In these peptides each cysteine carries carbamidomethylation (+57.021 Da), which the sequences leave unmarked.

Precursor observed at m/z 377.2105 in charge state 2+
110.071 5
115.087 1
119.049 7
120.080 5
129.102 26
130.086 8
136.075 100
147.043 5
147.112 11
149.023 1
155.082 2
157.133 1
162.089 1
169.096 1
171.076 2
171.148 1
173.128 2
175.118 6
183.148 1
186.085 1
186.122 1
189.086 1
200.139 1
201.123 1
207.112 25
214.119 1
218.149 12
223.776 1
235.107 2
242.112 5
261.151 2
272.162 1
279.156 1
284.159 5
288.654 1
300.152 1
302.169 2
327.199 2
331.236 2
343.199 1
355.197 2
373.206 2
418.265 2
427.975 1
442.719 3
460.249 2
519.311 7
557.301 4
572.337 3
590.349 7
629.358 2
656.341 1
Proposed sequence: YATSLAK
P(correct): 99%
Other possibilities: none close
Mods: none
Theoretical neutral mass: 752.4069 Da
Matched intensity: 75%
From protein: AI-2E family transporter (HMPREF9195_01387, A0AA87TEP6)
Precursor neutral mass: 752.406 Da
Order not fixed by the main ion series: none
Explained peaks:
* 136.075 = immonium Y
* 129.102 = y1-H2O
* 207.112 = a2
* 218.149 = y2
* 147.112 = y1
* 130.086 = y1-NH3
* 519.311 = y5
* 590.349 = y6
* 284.159 = internal TSL-H2O
* 572.337 = y6-H2O
* 302.169 = internal TSL
* 331.236 = y3
* 373.206 = internal ATSL
* 418.265 = y4
* 171.076 = internal TS-H2O
* 235.107 = b2
* 201.123 = y2-NH3
* 189.086 = internal TS
* 200.139 = y2-H2O

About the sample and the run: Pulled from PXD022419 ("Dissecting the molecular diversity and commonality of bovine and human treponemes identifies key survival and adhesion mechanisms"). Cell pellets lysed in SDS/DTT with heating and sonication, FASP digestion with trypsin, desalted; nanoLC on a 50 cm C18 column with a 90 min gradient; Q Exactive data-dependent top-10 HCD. The proteins had been digested by trypsin. Spectra from Q Exactive.